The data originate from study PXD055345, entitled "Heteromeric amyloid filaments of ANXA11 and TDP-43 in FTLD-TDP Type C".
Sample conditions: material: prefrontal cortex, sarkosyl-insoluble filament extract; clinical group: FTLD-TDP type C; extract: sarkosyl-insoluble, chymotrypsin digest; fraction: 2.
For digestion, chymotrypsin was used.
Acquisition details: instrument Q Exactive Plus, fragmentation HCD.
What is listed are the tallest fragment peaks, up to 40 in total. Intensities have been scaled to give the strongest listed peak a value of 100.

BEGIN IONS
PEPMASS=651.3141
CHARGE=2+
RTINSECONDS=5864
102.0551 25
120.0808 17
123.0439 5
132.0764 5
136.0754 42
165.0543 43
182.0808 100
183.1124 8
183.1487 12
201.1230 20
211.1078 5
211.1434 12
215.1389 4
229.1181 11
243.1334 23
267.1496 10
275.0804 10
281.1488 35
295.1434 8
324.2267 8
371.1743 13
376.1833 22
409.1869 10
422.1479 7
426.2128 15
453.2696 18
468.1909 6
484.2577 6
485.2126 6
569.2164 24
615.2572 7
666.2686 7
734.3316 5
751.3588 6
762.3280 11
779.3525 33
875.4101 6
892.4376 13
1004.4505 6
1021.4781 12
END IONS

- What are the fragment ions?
  182.08 = y1+ +Y, 281.15 = y2+ +V, 295.14 = b2+ +FF, 409.19 = b3+ +N, 569.22 = b4+ +C(+57.02), 666.27 = b5+ +P, 779.35 = b6+ +I, 892.44 = b7+ +I, 1021.48 = b8+ +E, 762.33 = b6-NH3+, 875.41 = b7-NH3+, 1004.45 = b8-NH3+, 267.15 = a2+, 751.36 = a6+, 183.15 = PI-CO internal, 201.12 = EV-CO internal, 211.11 = EV-H2O internal, 211.14 = PI internal, 215.14 = IE-CO internal, 229.12 = EV internal, 243.13 = IE internal, 275.08 = NC(+57.02) internal, 324.23 = PII internal, 371.17 = C(+57.02)PI internal, 422.15 = FNC(+57.02) internal, 453.27 = PIIE internal, 484.26 = C(+57.02)PII internal, 102.06 = imm. E, 120.08 = imm. F, 136.08 = imm. Y

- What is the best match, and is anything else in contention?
  FFNC(+57.02)PIIEVY
Conf.: 99%
Alternatives: none found

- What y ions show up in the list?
  y1 and y2.

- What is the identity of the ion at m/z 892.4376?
  The annotation at m/z 892.4376 is b7+, which stands for the first 7 residues (FFNCPII), charge 1+.

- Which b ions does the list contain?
  b2, b3, b4, b5, b6, b7 and b8.

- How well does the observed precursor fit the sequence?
  A theoretical m/z of 651.3154 puts the error at -2.0 ppm.